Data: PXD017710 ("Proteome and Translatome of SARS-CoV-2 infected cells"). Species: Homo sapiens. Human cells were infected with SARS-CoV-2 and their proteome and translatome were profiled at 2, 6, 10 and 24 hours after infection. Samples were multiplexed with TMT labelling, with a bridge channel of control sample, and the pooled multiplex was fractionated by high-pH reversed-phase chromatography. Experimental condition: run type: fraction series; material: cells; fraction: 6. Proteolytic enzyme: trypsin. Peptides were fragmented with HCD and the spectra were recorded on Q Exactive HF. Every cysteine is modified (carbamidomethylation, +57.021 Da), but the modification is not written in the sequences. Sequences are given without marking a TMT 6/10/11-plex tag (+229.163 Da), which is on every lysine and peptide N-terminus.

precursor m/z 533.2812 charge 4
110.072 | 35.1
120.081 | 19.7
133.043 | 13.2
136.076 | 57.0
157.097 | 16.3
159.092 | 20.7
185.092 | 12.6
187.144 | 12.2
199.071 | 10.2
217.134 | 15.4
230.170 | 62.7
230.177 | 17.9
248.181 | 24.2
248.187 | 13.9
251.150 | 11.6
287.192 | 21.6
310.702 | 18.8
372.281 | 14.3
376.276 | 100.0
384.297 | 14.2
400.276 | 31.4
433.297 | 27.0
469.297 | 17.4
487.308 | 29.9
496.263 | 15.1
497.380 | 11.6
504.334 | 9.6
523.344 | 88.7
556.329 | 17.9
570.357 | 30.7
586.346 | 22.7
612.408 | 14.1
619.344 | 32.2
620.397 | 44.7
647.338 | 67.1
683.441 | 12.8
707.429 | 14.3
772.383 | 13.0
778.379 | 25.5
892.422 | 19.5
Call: GISCMNTTLSESPFK
Match probability: 99%
Other contenders: nothing close
PTMs: only the fixed ones
Precursor mass error: +2.5 ppm
Explained intensity: 61%
Bond coverage: 10 of 14
Protein match: Inorganic pyrophosphatase (PPA1, Q15181)
Position in protein: 239-253
Protein's organism: Homo sapiens
Precursor neutral mass: 2129.096 Da
Stretches of unproven order: T7-E11
What each peak is: 376.276: y1, 523.344: y2, 620.397: y3, 310.702: y3 2+, 707.429: y4, 287.192: b1, 400.276: b2, 487.308: b3, 647.338: b4, 778.379: b5, 892.422: b6, 469.297: b3-H2O, 372.281: a2, 619.344: a4, 157.097: SP-CO internal, 185.092: SP internal, 120.081: F immonium, 133.043: C(cam) immonium, 230.170: tag ion